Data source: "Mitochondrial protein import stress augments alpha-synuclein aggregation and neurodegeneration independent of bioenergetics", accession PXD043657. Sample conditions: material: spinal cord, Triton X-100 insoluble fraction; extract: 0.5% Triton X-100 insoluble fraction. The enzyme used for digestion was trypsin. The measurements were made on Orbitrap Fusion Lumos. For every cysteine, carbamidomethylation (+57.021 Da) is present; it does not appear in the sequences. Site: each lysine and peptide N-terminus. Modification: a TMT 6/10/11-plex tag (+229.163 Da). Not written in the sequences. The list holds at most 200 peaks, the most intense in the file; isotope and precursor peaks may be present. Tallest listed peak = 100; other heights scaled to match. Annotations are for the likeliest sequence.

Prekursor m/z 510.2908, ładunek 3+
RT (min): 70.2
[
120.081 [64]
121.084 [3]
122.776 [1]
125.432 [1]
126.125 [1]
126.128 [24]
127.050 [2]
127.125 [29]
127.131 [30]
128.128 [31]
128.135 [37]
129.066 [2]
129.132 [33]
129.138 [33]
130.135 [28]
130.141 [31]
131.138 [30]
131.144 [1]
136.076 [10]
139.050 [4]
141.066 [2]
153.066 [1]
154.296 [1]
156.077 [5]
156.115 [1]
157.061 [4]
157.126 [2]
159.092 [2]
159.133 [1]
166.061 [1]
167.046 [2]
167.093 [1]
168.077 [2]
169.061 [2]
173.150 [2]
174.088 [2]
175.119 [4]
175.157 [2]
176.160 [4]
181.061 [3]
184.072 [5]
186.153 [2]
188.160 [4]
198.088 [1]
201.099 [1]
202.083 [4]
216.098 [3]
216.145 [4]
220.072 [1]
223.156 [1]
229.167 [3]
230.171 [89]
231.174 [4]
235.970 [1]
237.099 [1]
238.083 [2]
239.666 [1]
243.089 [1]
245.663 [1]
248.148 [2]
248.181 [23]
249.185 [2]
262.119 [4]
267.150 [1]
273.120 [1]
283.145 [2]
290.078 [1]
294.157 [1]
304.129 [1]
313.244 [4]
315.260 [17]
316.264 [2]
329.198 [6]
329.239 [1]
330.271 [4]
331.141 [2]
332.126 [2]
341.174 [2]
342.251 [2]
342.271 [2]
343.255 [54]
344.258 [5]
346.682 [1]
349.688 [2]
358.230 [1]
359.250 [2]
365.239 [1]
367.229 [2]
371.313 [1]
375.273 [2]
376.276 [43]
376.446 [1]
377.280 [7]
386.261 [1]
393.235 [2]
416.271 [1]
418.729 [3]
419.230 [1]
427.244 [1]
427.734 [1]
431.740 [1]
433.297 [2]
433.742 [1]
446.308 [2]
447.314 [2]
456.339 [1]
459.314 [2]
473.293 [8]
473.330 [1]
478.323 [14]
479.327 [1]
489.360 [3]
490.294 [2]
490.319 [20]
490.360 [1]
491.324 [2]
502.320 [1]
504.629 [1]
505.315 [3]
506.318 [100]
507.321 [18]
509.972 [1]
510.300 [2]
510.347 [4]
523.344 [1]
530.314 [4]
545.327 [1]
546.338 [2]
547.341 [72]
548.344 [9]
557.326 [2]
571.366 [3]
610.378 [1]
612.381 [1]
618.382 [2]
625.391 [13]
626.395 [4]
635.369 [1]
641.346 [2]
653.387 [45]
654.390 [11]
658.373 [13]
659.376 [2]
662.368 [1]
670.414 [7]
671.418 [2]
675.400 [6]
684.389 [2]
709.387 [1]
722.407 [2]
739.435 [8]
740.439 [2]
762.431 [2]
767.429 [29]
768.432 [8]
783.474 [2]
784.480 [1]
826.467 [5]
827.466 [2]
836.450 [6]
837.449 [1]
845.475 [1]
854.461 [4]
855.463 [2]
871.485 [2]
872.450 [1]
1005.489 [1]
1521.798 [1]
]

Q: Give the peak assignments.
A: y1+ = 376.276, y2+ = 490.319, y2++ = 245.663, y3+ = 547.341, y4+ = 675.400, y5+ = 762.431, b1+ = 343.255, b2+ = 506.318, b3+ = 653.387, b4+ = 767.429, b5+ = 854.461, y1-NH3+ = 359.250, y2-NH3+ = 473.293, y3-NH3+ = 530.314, y4-NH3+ = 658.373, b5-H2O+ = 836.450, a1+ = 315.260, a2+ = 478.323, a3+ = 625.391, a4+ = 739.435, a5+ = 826.467, int(NS-CO) = 174.088, int(NS-H2O) = 184.072, int(SQ-H2O) = 198.088, int(NS) = 202.083, int(SQ) = 216.098, int(FN) = 262.119, int(SQG) = 273.120, F immonium = 120.081, Y immonium = 136.076, whole tag = 230.171, reporter ion = 126.125, reporter ion = 126.128, reporter ion = 127.125, reporter ion = 127.131, reporter ion = 128.128, reporter ion = 128.135, reporter ion = 129.132, reporter ion = 129.138, reporter ion = 130.135, reporter ion = 130.141, reporter ion = 131.138, reporter ion = 131.144, F immonium isotope = 121.084, whole tag isotope = 231.174, a1+ isotope = 316.264, b1+ isotope = 344.258, y1+ isotope = 377.280, a2+ isotope = 479.327, y2+ isotope = 491.324, b2+ isotope = 507.321, y3+ isotope = 548.344, a3+ isotope = 626.395, b3+ isotope = 654.390, y4-NH3+ isotope = 659.376, a4+ isotope = 740.439, b4+ isotope = 768.432, a5+ isotope = 827.466, b5-H2O+ isotope = 837.449, b5+ isotope = 855.463

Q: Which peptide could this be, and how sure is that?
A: LYFNSQGNK - 99%

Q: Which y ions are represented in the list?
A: y1, y2, y3, y4 and y5.

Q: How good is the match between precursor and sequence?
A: The error is +3.6 ppm, given a calculated m/z of 510.2890.